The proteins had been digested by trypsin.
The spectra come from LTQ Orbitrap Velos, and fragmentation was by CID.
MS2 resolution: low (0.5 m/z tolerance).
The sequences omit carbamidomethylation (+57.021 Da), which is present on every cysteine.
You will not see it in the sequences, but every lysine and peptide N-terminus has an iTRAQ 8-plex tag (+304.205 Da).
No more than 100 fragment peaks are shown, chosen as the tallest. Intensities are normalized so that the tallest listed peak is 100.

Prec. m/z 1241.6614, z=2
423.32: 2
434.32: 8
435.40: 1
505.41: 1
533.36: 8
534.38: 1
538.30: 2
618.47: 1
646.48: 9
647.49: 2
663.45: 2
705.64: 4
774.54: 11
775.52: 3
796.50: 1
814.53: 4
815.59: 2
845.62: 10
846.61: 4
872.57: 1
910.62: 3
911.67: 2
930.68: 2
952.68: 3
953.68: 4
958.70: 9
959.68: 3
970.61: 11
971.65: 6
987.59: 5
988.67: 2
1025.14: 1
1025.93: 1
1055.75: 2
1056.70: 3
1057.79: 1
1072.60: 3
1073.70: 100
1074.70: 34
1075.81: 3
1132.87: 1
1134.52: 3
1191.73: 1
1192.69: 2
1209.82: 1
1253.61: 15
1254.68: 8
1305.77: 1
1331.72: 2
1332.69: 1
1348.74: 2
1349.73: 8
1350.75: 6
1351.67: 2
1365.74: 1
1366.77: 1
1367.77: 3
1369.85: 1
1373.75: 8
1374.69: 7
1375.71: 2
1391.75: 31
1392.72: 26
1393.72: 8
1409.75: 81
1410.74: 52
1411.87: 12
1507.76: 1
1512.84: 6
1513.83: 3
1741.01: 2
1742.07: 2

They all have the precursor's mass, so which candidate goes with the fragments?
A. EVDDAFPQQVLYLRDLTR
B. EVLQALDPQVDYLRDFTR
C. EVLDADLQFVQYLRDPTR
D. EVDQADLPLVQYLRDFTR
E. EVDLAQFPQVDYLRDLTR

EVLQALDPQVDYLRDFTR, labeled B. Looking at matched b and y ions, we get 3 for A, 14 for B, 6 for C, 8 for D and 5 for E.

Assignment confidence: 99%
Interpreted peaks: 423.32 y3, 434.32 b1, 435.40 b1+i, 505.41 a2, 533.36 b2, 534.38 b2+i, 538.30 y4, 618.47 a3, 646.48 b3, 647.49 b3+i, 705.64 y11^2, 774.54 b4, 775.52 b4+i, 845.62 b5, 846.61 b5+i, 952.68 y7-H2O, 953.68 y7-NH3, 958.70 b6, 959.68 b6+i, 970.61 y7, 971.65 y7+i, 1056.70 b7-NH3, 1057.79 b7-NH3+i, 1073.70 b7, 1074.70 b7+i, 1391.75 y11-H2O, 1409.75 y11, 1410.74 y11+i, 1512.84 b11, 1513.83 b11+i